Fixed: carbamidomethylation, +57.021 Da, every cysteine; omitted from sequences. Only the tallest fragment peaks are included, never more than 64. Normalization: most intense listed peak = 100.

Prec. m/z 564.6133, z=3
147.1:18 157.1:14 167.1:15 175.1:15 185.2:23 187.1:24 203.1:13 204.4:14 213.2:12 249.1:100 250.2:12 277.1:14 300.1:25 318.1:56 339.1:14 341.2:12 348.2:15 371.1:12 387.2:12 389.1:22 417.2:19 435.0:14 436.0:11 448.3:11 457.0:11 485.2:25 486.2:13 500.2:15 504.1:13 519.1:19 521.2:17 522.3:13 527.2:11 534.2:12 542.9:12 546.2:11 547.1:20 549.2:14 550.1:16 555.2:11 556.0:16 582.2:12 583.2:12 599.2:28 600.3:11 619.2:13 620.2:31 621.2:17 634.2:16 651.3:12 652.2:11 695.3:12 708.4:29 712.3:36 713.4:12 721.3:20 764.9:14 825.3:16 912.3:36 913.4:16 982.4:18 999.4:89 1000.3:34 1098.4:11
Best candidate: YLN(+0.98)SDVSSIINHSNK
Confidence: 95%
Mods: deamidation on N3 | Monoisotopic mass: 1690.8162 Da | Precursor mass error: +1.1 ppm | Neutral mass: 1690.818 Da | Stretches of unproven order: Y1-L2, N3-D5, S13-N14
Annotated peaks: y1+ at 147.1 | y3+ at 348.2 | y4+ at 485.2 | y5+ at 599.2 | y5++ at 300.1 | y6+ at 712.3 | y7+ at 825.3 | y8+ at 912.3 | y8++ at 457.0 | y9+ at 999.4 | y9++ at 500.2 | y10+ at 1098.4 | y13++ at 708.4 | b2+ at 277.1 | b10++ at 547.1 | y5-NH3+ at 582.2 | y6-NH3+ at 695.3 | y9-NH3+ at 982.4 | a2+ at 249.1 | y5+ M+1 at 600.3 | y6+ M+1 at 713.4 | y8+ M+1 at 913.4 | y9+ M+1 at 1000.3

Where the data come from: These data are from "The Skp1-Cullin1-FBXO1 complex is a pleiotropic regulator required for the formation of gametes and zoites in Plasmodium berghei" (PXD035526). Organism(s): Plasmodium berghei anka. Sample details: strain: ANKA; extract: anti-HA co-immunoprecipitation. MS2 resolution: low (0.5 m/z tolerance).